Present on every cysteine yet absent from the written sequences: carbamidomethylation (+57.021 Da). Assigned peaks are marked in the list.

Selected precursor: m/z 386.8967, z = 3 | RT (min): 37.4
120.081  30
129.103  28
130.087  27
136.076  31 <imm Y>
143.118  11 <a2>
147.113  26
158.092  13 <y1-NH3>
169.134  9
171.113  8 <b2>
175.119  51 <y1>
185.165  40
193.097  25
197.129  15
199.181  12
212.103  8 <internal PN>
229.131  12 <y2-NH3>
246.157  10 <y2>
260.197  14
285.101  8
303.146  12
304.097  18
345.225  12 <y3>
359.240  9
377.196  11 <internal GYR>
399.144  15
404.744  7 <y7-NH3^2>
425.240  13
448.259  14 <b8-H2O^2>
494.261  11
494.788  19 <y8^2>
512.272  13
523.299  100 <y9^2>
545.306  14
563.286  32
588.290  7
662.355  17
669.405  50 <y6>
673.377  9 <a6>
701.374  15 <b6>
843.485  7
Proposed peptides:
1. LGYRPNIVAR [0.99]
PTMs: none
Chemical formula: C52H87N17O13
Calculated monoisotopic mass: 1157.6669 Da
Error: +1.2 ppm
Bonds covered: 7 of 9
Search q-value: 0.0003
Order not fixed by the main ion series: Y3-R4, P5-N6

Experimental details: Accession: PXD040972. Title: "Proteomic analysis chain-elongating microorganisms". Cell pellets lysed by bead beating in TEAB/NaDOC/B-PER, TCA precipitation, reduction, alkylation, trypsin digestion, HLB SPE; nanoLC C18 (EASY-nLC 1200) with Q Exactive Plus Orbitrap, DDA top 10, label-free quantification. The sample: organism: Clostridium kluyveri-dominated enrichment culture; material: cell pellet; medium: mineral medium. Digest: trypsin. Precursors were fragmented using HCD.